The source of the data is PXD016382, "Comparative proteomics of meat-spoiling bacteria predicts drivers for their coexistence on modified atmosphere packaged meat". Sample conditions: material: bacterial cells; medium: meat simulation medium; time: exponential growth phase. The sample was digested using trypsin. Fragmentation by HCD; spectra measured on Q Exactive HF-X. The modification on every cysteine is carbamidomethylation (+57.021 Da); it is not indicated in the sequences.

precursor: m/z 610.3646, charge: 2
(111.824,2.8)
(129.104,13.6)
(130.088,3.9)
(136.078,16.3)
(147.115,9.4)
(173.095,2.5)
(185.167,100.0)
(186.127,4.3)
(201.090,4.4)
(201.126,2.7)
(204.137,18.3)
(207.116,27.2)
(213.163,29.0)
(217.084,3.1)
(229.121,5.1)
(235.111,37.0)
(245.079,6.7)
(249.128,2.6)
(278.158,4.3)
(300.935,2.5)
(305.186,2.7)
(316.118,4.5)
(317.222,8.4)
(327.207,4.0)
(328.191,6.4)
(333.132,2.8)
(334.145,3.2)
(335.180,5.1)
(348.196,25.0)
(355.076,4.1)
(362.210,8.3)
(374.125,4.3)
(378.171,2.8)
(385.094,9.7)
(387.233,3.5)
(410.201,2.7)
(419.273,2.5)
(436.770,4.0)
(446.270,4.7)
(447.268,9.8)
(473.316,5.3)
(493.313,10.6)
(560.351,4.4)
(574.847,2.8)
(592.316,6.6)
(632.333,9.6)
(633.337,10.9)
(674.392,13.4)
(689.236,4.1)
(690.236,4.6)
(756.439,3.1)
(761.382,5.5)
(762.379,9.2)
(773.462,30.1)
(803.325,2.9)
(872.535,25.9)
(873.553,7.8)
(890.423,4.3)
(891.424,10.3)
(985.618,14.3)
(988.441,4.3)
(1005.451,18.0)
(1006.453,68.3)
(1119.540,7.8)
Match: AYLVVNSPTKK 99%
Monoisotopic mass: 1218.6972 Da; Precursor error: +14.3 ppm; Intensity explained: 38%; Protein: DUF4865 family protein (RAK27_02140, A0AAW9K211); Protein's organism: Carnobacterium maltaromaticum; Measured neutral mass: 1218.715 Da
Fragment assignments: {"129.104": "y1-18", "130.088": "y1-17", "136.078": "imm(Y)", "147.115": "y1", "207.116": "a2", "235.111": "b2", "327.207": "internal PTK", "348.196": "b3", "387.233": "y7^2", "419.273": "a4", "436.770": "y8^2", "447.268": "b4", "473.316": "y4", "493.313": "y9^2", "560.351": "y5", "574.847": "y10^2", "674.392": "y6", "756.439": "y7-17", "773.462": "y7", "872.535": "y8", "985.618": "y9"}
Another precursor seems to contribute: VIDEEGEEIGK, charge 2, m/z 609.31; its peaks: y2 204.137, b2 213.163, y3 317.222, b3 328.191, y4 446.270, y6 632.333, y7 761.382, y8 890.423, y9 1005.451